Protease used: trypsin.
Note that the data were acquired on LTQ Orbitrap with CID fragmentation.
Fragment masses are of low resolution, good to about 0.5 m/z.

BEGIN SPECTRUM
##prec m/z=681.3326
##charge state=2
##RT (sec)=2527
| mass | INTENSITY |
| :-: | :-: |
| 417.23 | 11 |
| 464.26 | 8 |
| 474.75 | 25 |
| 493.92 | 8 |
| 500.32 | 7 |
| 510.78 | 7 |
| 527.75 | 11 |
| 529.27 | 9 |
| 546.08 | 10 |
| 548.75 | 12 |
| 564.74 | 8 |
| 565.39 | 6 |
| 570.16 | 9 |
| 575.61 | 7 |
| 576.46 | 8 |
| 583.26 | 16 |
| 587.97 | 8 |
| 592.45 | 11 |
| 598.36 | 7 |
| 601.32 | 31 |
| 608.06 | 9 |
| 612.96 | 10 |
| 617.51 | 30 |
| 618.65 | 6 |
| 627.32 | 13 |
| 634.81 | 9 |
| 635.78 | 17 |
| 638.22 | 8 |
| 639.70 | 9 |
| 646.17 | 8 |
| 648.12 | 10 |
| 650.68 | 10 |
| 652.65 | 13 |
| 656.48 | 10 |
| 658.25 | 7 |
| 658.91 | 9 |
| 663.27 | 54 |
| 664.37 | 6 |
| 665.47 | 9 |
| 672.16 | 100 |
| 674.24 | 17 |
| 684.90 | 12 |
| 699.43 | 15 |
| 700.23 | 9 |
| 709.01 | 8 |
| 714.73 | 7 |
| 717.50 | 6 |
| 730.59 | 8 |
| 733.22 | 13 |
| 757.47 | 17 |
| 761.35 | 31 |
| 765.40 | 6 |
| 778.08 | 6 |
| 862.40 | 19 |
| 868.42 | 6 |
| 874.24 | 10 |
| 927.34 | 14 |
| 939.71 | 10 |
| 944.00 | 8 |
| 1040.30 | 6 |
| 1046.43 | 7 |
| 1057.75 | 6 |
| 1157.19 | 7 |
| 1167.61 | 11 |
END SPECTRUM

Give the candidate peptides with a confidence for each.
GEELATSDAALER, very strong, 99%

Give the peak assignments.
417.23 [y3], 500.32 [b5], 583.26 [b6-H2O], 601.32 [b6], 672.16 [precursor-H2O++], 674.24 [y6], 761.35 [y7], 862.40 [y8], 874.24 [b9], 927.34 [b10-H2O], 1046.43 [y10]

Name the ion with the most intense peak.
Ion: precursor-H2O++. m/z: 672.16. Corresponds to the whole peptide after loss of water.

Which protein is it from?
OmpA family protein (Defa_02150, A0ABQ0E4T6), residues 199 to 211.